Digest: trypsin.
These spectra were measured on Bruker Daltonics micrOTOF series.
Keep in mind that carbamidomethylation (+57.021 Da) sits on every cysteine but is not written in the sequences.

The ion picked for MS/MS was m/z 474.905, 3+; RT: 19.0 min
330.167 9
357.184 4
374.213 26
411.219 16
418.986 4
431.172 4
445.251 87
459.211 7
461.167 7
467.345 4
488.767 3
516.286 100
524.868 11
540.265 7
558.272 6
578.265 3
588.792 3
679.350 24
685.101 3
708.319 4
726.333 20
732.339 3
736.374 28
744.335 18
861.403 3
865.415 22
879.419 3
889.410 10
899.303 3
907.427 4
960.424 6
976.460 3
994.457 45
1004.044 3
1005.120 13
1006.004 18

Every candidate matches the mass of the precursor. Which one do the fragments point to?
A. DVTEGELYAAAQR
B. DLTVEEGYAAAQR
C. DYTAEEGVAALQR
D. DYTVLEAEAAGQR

B = DLTVEEGYAAAQR. Matching the b and y ions to the spectrum gives 5 for A, 10 for B, 0 for C and 0 for D.

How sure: confident, 99%
Marked peaks:
b3: 330.167
y3-NH3: 357.184
y3: 374.213
b4-H2O: 411.219
y4: 445.251
internal-TVEE: 459.211
y5: 516.286
b5-H2O: 540.265
b5: 558.272
y11-H2O^2: 588.792
y6: 679.350
b7-H2O: 726.333
y7: 736.374
b7: 744.335
y8: 865.415
b9-H2O: 960.424
y9-H2O: 976.460
y9: 994.457